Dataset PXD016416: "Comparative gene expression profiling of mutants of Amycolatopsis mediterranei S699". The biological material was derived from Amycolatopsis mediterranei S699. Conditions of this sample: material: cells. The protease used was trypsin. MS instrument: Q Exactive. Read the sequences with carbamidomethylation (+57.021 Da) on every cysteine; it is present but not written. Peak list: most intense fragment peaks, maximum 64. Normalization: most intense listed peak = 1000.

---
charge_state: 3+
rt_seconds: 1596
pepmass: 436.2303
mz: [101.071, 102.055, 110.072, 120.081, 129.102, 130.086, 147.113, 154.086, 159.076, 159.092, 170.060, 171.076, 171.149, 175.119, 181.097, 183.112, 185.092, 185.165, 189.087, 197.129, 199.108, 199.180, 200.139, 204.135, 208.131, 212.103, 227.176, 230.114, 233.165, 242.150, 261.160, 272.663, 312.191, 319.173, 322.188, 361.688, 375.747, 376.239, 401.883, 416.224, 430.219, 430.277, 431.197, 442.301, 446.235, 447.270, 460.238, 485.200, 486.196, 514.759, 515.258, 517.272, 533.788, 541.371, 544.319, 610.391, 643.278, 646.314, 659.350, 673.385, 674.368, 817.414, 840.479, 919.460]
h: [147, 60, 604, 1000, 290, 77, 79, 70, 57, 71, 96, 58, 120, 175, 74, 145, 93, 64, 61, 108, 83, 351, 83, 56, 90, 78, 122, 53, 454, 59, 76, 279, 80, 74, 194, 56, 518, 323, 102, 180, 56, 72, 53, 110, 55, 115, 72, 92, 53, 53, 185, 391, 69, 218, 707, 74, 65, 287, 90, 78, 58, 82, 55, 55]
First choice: FLQTSADPSGRK (high)
Modified residues: none
Chemical formula: C56H91N17O19
Mass error: +1.0 ppm
Share of listed intensity explained: 37%
Cleavages seen: 6 of 11
Taxon: Amycolatopsis mediterranei
Observed mass: 1305.669 Da
Residues the ladder does not order: F1-L2, Q3-T4, S5-A6, S9-R11
Labelled peaks: F immonium (120.081), y5 (544.319), a2 (233.165), y1-H2O (129.102), y5++ (272.663), y10-NH3++ (515.258), Q immonium (101.071), y4 (447.270), y6 (659.350), y8 (817.414), y1 (147.113), y1-NH3 (130.086), b2 (261.160), y10-H2O++ (514.759)